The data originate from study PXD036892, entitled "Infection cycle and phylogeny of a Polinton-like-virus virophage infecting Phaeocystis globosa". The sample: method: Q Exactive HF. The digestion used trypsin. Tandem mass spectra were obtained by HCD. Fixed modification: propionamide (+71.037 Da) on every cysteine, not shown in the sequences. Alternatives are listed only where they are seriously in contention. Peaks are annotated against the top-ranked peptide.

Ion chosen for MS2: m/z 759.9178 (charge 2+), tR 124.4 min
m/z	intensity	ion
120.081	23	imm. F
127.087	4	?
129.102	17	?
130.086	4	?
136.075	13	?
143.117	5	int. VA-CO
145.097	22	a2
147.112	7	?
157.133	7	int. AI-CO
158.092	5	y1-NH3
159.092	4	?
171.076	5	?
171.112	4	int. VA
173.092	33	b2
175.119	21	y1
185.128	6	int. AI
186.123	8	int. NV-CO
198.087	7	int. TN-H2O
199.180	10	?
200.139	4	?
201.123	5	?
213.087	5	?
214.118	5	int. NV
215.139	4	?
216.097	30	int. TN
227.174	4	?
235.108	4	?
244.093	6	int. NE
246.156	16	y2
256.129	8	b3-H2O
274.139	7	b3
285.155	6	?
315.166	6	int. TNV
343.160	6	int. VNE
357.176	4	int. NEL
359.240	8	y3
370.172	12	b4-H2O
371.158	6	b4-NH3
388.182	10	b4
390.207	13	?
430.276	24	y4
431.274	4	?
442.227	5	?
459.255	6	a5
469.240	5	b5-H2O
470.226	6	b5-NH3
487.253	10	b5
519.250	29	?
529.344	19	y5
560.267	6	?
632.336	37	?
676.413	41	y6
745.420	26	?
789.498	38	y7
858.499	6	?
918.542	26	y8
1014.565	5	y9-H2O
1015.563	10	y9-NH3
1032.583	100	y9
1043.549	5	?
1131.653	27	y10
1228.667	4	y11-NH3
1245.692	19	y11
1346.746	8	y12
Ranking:
* TATNVNELFVAIAR [0.99]
Calculated mass: 1517.8202 Da | Precursor error: +0.6 ppm | Explained intensity: 73% | Order not fixed by the main ion series: T1-A2